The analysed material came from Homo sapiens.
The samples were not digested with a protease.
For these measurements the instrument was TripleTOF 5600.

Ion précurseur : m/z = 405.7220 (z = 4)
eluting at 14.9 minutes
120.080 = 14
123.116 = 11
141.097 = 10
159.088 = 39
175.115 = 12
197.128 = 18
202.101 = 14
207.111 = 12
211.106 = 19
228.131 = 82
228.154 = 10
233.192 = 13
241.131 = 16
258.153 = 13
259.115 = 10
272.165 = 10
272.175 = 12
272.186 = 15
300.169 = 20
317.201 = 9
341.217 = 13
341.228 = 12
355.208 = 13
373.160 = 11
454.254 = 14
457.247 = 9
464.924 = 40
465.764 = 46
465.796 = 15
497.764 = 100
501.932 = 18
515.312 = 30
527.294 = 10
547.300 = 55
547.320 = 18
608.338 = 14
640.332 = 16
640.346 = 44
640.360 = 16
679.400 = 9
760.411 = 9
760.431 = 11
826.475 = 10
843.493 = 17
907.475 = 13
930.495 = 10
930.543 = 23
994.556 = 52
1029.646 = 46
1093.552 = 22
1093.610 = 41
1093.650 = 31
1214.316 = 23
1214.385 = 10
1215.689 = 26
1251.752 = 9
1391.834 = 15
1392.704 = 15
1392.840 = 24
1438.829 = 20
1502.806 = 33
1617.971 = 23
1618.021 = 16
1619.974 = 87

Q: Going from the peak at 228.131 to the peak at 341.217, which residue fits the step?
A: The gap is 113.086, which matches leucine or isoleucine (L/I), residue mass 113.084.

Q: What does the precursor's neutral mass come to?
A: Result 1618.859 Da; calc: (m/z − 1.00728) × 4.

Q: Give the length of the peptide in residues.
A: 13 residues.

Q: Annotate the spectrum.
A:
- 175.12: y1 +R
- 547.30: y4 +KPM[Oxidation]
- 760.43: y6 +GR
- 907.48: y7 +F
- 454.25: y7^2
- 994.56: y8 +S
- 497.76: y8^2
- 1093.61: y9 +V
- 640.35: y10^2 +W
- 1392.70: y11 +L
- 464.92: y11^3
- 228.13: b2 +VQ
- 341.22: b3 +L
- 527.29: b4 +W
- 258.15: y2-CH4SO
- 355.21: y3-CH4SO
- 843.49: y7-CH4SO
- 465.76: y8-CH4SO^2
- 1502.81: y12-H2O
- 211.11: b2-NH3
- 608.34: b5-H2O
- 272.18: int(LW-CO)
- 300.17: int(LW)
- 120.08: Imm-F

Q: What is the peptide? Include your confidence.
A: VQLWVSFGRKPM[Oxidation]R (near certain, 99%)

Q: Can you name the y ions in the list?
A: y1, y4, y6, y7, y8, y9, y10 and y11.